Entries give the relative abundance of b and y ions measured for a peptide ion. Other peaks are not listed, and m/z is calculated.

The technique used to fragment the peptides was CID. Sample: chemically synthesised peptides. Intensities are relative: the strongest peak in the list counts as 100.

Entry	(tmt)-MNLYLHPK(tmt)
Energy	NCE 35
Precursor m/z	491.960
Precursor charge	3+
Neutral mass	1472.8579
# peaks
473.328; I=100 y(2)
864.485; I=44 b(5)
751.401; I=15 b(4)
501.276; I=11 b(6)++
588.338; I=9 b(3)
376.276; I=8 y(1)
305.697; I=7 y(3)++
610.387; I=5 y(3)
237.168; I=3 y(2)++
475.254; I=3 b(2)
362.239; I=2 y(4)++
723.471; I=1 y(4)
1001.544; I=1 b(6)

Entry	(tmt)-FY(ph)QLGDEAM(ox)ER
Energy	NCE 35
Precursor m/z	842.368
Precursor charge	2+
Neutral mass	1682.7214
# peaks
1033.459; I=100 b(6)
651.277; I=50 y(5)
1162.502; I=25 b(7)
861.411; I=17 b(4)
748.327; I=16 b(3)
823.325; I=13 y(7)
522.234; I=12 y(4)
1233.539; I=12 b(8)
918.432; I=10 b(5)
936.409; I=10 y(8)
377.239; I=8 b(1)
1509.617; I=8 b(10)
620.268; I=6 b(2)
766.304; I=5 y(6)
1307.497; I=5 y(10)
1064.468; I=3 y(9)
1380.574; I=3 b(9)
304.162; I=2 y(2)
451.197; I=2 y(3)

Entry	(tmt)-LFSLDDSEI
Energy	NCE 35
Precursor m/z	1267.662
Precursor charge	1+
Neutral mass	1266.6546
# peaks
920.493; I=100 b(6)
1136.567; I=57 b(8)
805.466; I=56 b(5)
1007.525; I=21 b(7)
490.323; I=10 b(2)
577.355; I=10 b(3)
690.439; I=10 b(4)
578.230; I=1 y(5)
925.415; I=1 y(8)

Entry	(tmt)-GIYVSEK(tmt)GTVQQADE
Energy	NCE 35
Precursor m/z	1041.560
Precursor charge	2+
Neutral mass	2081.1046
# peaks
968.033; I=100 b(14)++
910.520; I=17 b(13)++
875.001; I=14 b(12)++
810.972; I=12 b(11)++
710.859; I=11 y(11)++
847.379; I=10 y(8)
878.482; I=9 b(6)
746.942; I=7 b(10)++
697.408; I=6 b(9)++
1204.637; I=6 y(9)
1420.712; I=6 y(11)
563.339; I=5 b(3)
662.407; I=5 b(4)
790.358; I=5 y(7)
898.467; I=5 y(14)++
749.440; I=4 b(5)
1235.740; I=4 b(7)
1492.878; I=4 b(10)
400.276; I=3 b(2)
618.374; I=3 b(7)++
1292.761; I=3 b(8)
1682.844; I=3 y(13)
689.310; I=2 y(6)
1333.680; I=2 y(10)
646.884; I=1 b(8)++
1393.809; I=1 b(9)
1519.780; I=1 y(12)
1620.936; I=1 b(11)

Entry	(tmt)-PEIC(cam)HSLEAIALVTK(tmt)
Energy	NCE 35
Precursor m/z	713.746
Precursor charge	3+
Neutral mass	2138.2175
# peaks
725.882; I=100 b(11)++
477.323; I=75 y(2)
831.958; I=71 b(13)++
882.482; I=62 b(14)++
782.424; I=60 b(12)++
690.363; I=59 b(10)++
376.276; I=55 y(1)
576.392; I=40 y(3)
633.821; I=38 b(9)++
689.476; I=25 y(4)
873.597; I=22 y(6)
760.513; I=17 y(5)
598.303; I=10 b(8)++
533.781; I=3 b(7)++
705.930; I=3 y(11)++
842.487; I=3 y(13)++
433.723; I=2 b(5)++
456.266; I=2 b(2)
472.821; I=2 y(7)++
569.350; I=2 b(3)
593.884; I=2 y(9)++
637.400; I=2 y(10)++
866.439; I=2 b(5)
944.634; I=2 y(7)
345.242; I=1 y(4)++
537.342; I=1 y(8)++
729.380; I=1 b(4)
907.008; I=1 y(14)++
953.471; I=1 b(6)
1073.677; I=1 y(8)

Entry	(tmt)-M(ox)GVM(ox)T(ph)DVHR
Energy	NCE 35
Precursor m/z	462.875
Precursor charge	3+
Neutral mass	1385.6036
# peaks
533.295; I=100 b(3)
263.640; I=68 y(4)++
312.178; I=56 y(2)
427.665; I=54 y(6)++
411.246; I=51 y(3)
434.227; I=43 b(2)
606.753; I=30 b(8)++
526.273; I=29 y(4)
175.119; I=26 y(1)
680.331; I=19 b(4)
206.127; I=17 y(3)++
377.206; I=15 b(1)
976.372; I=14 b(6)
505.710; I=12 y(8)++
156.593; I=11 y(2)++
854.323; I=11 y(6)
707.287; I=10 y(5)
354.147; I=9 y(5)++
477.199; I=6 y(7)++
861.345; I=3 b(5)
1075.440; I=2 b(7)

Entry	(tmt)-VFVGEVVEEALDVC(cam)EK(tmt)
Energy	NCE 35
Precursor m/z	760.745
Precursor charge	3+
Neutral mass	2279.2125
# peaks
665.349; I=100 y(3)
879.444; I=47 y(5)
505.318; I=39 y(2)
376.276; I=35 y(1)
959.576; I=18 b(7)
860.508; I=14 b(6)
329.239; I=10 b(1)
992.528; I=10 y(6)
1088.619; I=7 b(8)
575.375; I=6 b(3)
1217.661; I=5 b(9)
1288.699; I=5 b(10)
476.307; I=4 b(2)
496.768; I=4 y(6)++
1063.566; I=4 y(7)
632.397; I=3 b(4)
661.329; I=3 y(9)++
1401.783; I=3 b(11)
1516.810; I=3 b(12)
382.712; I=2 y(4)++
532.286; I=2 y(7)++
710.863; I=2 y(10)++
1615.878; I=2 b(13)
333.178; I=1 y(3)++
1192.608; I=1 y(8)

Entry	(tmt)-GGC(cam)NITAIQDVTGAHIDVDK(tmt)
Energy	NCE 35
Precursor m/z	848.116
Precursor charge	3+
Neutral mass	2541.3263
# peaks
705.398; I=100 y(4)
818.482; I=77 y(5)
862.933; I=62 b(15)++
1083.600; I=53 y(8)
376.276; I=50 y(1)
955.541; I=50 y(6)
976.989; I=50 b(17)++
1016.540; I=49 b(8)
903.456; I=47 b(7)
919.475; I=39 b(16)++
1184.647; I=34 y(9)
590.371; I=32 y(3)
1259.625; I=31 b(10)
731.371; I=29 b(5)
1026.578; I=29 y(7)
642.361; I=27 y(10)++
820.446; I=25 y(13)++
1587.800; I=25 b(14)
478.274; I=24 y(6)++
491.303; I=20 y(2)
832.418; I=18 b(6)
618.287; I=17 b(4)
592.827; I=14 y(9)++
1358.694; I=14 b(11)
1144.598; I=12 b(9)
699.875; I=11 y(11)++
542.303; I=10 y(8)++
906.489; I=8 y(15)++
1459.741; I=8 b(12)
763.904; I=7 y(12)++
504.244; I=6 b(3)
1283.716; I=5 y(10)
1398.743; I=5 y(11)
1516.763; I=4 b(13)
344.213; I=3 b(2)
1020.052; I=3 y(17)++
963.031; I=2 y(16)++
1100.068; I=2 y(18)++
1128.578; I=2 y(19)++
1526.801; I=2 y(12)
287.192; I=1 b(1)
409.745; I=1 y(5)++
513.793; I=1 y(7)++

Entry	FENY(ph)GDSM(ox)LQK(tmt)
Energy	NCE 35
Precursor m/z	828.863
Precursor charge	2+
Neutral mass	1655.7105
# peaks
691.212; I=100 b(5)
1023.534; I=86 y(7)
376.276; I=83 y(1)
617.418; I=68 y(3)
504.334; I=63 y(2)
851.486; I=58 y(5)
634.191; I=48 b(4)
806.239; I=45 b(6)
764.454; I=38 y(4)
1281.449; I=33 b(10)
966.513; I=18 y(6)
1153.391; I=18 b(9)
1266.564; I=17 y(8)
1040.307; I=15 b(8)
755.328; I=9 y(10)++
391.161; I=6 b(3)
893.271; I=6 b(7)
1380.607; I=4 y(9)
277.118; I=3 b(2)
426.247; I=1 y(5)++
512.271; I=1 y(7)++

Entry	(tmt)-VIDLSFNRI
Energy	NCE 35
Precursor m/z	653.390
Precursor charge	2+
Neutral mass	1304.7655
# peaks
557.350; I=100 b(3)
749.430; I=93 y(6)
587.843; I=39 b(8)++
636.346; I=22 y(5)
977.541; I=18 y(8)
329.239; I=14 b(1)
864.457; I=12 y(7)
757.466; I=11 b(5)
442.323; I=7 b(2)
670.434; I=7 b(4)
1018.577; I=7 b(7)
904.534; I=6 b(6)
549.314; I=3 y(4)
288.203; I=1 y(2)
402.246; I=1 y(3)

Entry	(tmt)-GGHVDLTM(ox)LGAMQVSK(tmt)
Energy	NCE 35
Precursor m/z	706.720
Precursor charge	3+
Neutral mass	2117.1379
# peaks
828.426; I=100 b(14)++
778.892; I=71 b(13)++
649.342; I=70 b(11)++
605.330; I=67 y(9)++
463.308; I=62 y(2)
562.376; I=31 y(3)
690.435; I=29 y(4)
376.276; I=20 y(1)
585.313; I=20 b(9)++
613.824; I=20 b(10)++
821.475; I=18 y(5)
655.854; I=14 y(10)++
871.942; I=14 b(15)++
949.534; I=13 y(7)
528.771; I=11 b(8)++
695.367; I=9 b(5)
714.862; I=8 b(12)++
769.910; I=7 y(12)++
892.512; I=7 y(6)
819.444; I=6 y(13)++
909.499; I=6 b(7)
808.451; I=5 b(6)
446.760; I=4 y(6)++
411.241; I=3 y(5)++
475.271; I=3 y(7)++
916.484; I=3 y(15)++
1056.535; I=3 b(8)
345.721; I=2 y(4)++
348.187; I=2 b(5)++
404.729; I=2 b(6)++
455.253; I=2 b(7)++
481.272; I=2 b(3)
531.813; I=2 y(8)++
580.340; I=2 b(4)
887.973; I=2 y(14)++
1062.618; I=2 y(8)
1169.619; I=2 b(9)
1297.677; I=2 b(11)
287.192; I=1 b(1)
344.213; I=1 b(2)
712.396; I=1 y(11)++